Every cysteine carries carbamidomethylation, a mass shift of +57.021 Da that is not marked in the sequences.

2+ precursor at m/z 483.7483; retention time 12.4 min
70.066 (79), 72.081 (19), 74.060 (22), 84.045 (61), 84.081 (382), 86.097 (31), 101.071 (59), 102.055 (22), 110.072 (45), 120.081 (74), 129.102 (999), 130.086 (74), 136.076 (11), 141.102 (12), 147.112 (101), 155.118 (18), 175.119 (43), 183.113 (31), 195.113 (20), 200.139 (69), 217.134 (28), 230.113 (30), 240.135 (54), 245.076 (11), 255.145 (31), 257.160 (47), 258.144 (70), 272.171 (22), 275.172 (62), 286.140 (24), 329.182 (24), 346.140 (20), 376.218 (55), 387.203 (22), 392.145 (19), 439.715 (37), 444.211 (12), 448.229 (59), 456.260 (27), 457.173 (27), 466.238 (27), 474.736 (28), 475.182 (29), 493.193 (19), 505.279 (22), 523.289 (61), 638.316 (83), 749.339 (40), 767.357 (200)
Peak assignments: [(74.060, "imm(T)"), (84.045, "imm(E-H2O)"), (84.081, "imm(K-NH3)"), (101.071, "imm(Q)"), (102.055, "imm(E)"), (120.081, "imm(F)"), (129.102, "y1-H2O"), (130.086, "y1-NH3"), (147.112, "y1"), (183.113, "b2-NH3"), (200.139, "b2"), (257.160, "y2-H2O"), (258.144, "y2-NH3"), (275.172, "y2"), (329.182, "b3"), (376.218, "y3"), (392.145, "int EDF"), (439.715, "y7-NH3++"), (444.211, "b4"), (448.229, "y7++"), (493.193, "int EDFT"), (505.279, "y4-H2O"), (523.289, "y4"), (638.316, "y5"), (749.339, "y6-H2O"), (767.357, "y6")]
Peptide call: AKEDFTQK 99%
Elemental formula: C42H67N11O15
Calculated mass: 965.4818 Da
Mass error: +0.2 ppm
Explained intensity: 80%
Bonds covered: 7 of 7
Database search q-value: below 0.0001
Order not fixed by the main ion series: none

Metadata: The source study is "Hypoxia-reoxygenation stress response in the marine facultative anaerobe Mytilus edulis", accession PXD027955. The sample originates from Mytilus edulis. Experimental condition: material: digestive gland mitochondria; extract: phosphoprotein enrichment; treatment: hypoxia-reoxygenation (10 min anoxia, 15 min reoxygenation). Enzymatic digestion was performed using trypsin. Instrument = Q Exactive.